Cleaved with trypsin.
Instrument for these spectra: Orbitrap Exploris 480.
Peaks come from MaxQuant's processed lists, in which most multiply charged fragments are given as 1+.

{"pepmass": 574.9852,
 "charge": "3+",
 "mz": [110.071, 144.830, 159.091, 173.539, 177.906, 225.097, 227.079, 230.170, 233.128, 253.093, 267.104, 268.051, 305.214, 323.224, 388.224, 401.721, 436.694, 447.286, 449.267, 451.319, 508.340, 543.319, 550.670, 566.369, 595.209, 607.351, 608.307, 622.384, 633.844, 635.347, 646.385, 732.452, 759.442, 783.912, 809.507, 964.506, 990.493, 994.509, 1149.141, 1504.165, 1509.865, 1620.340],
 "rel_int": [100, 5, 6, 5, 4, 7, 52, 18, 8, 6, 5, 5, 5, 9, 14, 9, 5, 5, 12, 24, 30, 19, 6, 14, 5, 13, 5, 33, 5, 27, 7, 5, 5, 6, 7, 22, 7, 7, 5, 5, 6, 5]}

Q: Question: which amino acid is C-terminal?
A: Lysine, written K.

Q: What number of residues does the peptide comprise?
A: 10 amino acid residues.

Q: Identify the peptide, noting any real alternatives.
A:
#1 [TMTpro]-GSWLTDHNGK[TMTpro] - 0.99

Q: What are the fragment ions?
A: imm. H at 110.071, imm. W at 159.091, int DH-28 at 225.097, int DH at 253.093, cleaved tag at 305.214, b2 at 449.267, y1 at 451.319, y2 at 508.340, a3 at 607.351, b8(2+) at 608.307, y3 at 622.384, b3 at 635.347, y4 at 759.442, b6 at 964.506